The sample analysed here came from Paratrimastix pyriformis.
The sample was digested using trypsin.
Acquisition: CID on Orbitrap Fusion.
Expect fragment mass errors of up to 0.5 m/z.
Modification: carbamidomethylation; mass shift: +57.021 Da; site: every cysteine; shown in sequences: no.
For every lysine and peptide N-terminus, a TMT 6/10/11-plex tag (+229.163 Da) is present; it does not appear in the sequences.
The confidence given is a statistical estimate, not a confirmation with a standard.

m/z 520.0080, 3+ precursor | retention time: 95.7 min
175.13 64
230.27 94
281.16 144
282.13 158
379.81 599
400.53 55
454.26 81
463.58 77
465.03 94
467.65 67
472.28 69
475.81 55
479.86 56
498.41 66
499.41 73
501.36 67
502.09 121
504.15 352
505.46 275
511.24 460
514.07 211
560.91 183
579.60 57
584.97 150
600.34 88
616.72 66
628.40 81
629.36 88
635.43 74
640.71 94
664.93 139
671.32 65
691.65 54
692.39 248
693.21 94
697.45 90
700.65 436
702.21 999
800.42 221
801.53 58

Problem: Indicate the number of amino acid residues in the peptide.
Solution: The peptide is 10 residues long.

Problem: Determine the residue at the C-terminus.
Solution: Arginine [R].

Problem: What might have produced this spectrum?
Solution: AVTVAEILKR
P(correct): 99%

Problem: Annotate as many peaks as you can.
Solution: y4^2+ (379.81) | b9^2+ (692.39) | b6 (800.42) | y9^2+ (629.36) | b4 (600.34) | y3-17 (628.40) | b3 (501.36) | b5 (671.32) | y1 (175.13) | b6 isotope (801.53) | y6^2+ (479.86)

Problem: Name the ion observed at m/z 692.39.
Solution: The signal at m/z 692.39 corresponds to b9^2+, namely the first 9 residues (AVTVAEILK), charge 2+.

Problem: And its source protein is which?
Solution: Ribonucleases P/MRP protein subunit RPP25 (PAPYR_6540, A0ABQ8UJH5), residues 71 to 80.

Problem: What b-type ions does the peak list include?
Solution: b3, b4, b5, b6 and b9.

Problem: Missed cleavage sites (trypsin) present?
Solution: The count is 1, after K9.